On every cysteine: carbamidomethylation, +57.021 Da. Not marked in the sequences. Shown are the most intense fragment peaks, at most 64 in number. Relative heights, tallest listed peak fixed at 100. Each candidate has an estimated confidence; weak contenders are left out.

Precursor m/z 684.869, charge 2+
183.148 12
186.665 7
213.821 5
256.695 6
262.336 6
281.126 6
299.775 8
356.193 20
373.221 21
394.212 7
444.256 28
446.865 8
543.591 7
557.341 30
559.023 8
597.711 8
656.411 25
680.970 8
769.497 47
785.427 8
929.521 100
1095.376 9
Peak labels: {"y3 +PTR": 373.221, "y4 +A": 444.256, "y5 +L": 557.341, "y6 +V": 656.411, "y7 +L": 769.497, "y8 +C": 929.521, "y3-NH3": 356.193}
Peptide call: GDGPICLVLAPTR - 0.99
Mods: only the fixed ones | Intensity explained: 71% | Bond coverage: 6 of 12 | Residues the ladder does not order: G1-I5, P11-R13

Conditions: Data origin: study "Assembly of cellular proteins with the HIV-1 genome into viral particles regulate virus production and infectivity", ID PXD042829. Sample from Homo sapiens. Experimental condition: strain: Jurkat Flp-In T-REx; material: GFP-trap immunoprecipitate from cell lysate. The digest was prepared with trypsin. Instrument = Q Exactive. Charge deconvolution was applied to those fragments whose charge was readable.